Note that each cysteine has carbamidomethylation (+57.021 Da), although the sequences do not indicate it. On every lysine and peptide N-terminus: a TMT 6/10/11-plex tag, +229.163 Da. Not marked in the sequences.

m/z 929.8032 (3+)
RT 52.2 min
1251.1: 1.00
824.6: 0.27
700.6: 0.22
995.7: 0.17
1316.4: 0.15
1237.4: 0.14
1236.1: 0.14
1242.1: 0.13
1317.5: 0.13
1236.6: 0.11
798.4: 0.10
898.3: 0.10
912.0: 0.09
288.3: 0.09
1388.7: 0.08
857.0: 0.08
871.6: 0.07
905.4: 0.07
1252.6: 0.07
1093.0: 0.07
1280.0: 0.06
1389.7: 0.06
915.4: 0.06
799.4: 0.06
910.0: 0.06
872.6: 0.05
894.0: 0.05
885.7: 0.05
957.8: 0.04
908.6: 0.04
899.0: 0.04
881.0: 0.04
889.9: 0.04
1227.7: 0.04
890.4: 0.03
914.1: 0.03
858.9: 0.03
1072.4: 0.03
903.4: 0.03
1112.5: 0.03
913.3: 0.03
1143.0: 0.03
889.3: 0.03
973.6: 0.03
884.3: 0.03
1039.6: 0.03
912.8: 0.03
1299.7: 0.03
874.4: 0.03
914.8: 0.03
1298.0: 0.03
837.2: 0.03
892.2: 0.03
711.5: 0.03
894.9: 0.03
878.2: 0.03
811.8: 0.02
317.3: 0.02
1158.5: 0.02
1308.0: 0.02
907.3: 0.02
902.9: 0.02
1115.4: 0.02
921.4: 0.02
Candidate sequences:
1. SPPTVYNSPTDKEDYMTDLR - 0.90
Theoretical neutral mass: 2786.3839 Da; Error: +1.4 ppm; Explained intensity: 53%; Backbone bonds with an ion: 8 of 19; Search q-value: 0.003; From protein: Transmembrane protein 209 (Tmem209, Q8BRG8); Residues: 221-240; Organism: Mus musculus; Observed mass: 2786.388 Da; Residues the ladder does not order: P2-V5, N7-S8, P9-D11, K12-E13, Y15-D18, L19-R20
Assignments: y2+ +LR at 288.3 | y6+ at 798.4 | y7+ +D at 913.3 | y9++ +KE at 700.6 | y12++ +PTD at 857.0 | y14++ +NS at 957.8 | y19++ at 1236.1 | y19+++ at 824.6 | b1+ +S at 317.3 | b5+ at 711.5 | b6+ +Y at 874.4 | b11+ at 1388.7 | b14++ +KED at 995.7 | b18++ at 1251.1 | b18-NH3++ or b18-H2O++ at 1242.1 | y6+ M+1 at 799.4 | b11+ M+1 at 1389.7

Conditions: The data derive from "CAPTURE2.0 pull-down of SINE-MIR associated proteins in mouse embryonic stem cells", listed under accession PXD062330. The biological material was derived from Mus musculus. The study asks which proteins associate with MIR (a SINE transposable element family) in mouse embryonic stem cells. Cell lines expressing biotinylated dCas9 with MIR-targeting sgRNAs were used for CAPTURE2.0 biotin pull-down, and the captured proteins were quantified by TMT-labelled mass spectrometry, with the conditions multiplexed in one run. Sample conditions: strain: embryonic stem cells; material: cells; extract: CAPTURE2.0 biotin pull-down (biotinylated dCas9 with MIR-targeting sgRNAs). Cleavage enzyme: trypsin. Note that the data were acquired on Orbitrap Eclipse with CID fragmentation. Fragment m/z values are accurate only to about 0.5.